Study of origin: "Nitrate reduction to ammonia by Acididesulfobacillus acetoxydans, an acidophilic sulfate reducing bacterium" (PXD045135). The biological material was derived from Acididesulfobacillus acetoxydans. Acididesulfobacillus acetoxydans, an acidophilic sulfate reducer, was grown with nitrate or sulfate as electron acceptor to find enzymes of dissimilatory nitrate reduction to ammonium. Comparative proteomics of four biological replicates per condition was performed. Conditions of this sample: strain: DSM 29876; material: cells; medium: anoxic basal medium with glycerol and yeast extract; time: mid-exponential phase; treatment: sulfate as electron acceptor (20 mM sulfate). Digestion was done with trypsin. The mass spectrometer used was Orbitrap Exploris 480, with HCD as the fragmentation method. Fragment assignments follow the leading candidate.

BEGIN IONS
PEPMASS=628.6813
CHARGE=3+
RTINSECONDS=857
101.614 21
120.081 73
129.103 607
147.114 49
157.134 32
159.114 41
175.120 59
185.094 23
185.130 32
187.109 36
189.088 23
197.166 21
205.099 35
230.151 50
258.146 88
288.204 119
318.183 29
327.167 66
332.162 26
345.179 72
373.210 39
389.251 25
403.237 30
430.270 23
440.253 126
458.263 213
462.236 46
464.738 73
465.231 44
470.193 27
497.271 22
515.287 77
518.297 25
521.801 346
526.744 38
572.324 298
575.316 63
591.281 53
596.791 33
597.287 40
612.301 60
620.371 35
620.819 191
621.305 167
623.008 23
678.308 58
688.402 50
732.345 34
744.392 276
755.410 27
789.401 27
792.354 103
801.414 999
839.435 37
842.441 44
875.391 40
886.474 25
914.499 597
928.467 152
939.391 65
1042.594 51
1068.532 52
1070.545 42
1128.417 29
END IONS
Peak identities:
- 147.114: y1 +K
- 575.316: y6
- 688.402: y7 +I
- 1042.594: y10 +PEK
- 521.801: y10^2
- 185.130: b2 +LA
- 755.410: b7
- 842.441: b8 +S
- 1068.532: b10 +PE
- 129.103: y1-H2O
- 157.134: a2
- 623.008: prec-NH3^3
Sequence: LAEVRGESPEKIASQAAK
Probability: 90%
Modified residues: none
Error: +5.7 ppm
Backbone bonds with an ion: 7 of 17
From protein: Tat-linked quality control protein TatD (DEACI_0506, A0A8S0WE54)
Residues: 228-245
Protein's organism: Acididesulfobacillus acetoxydans
Observed mass: 1883.022 Da
Order not shown by the fragments: L1-A2, E3-E7, P9-E10, A13-A17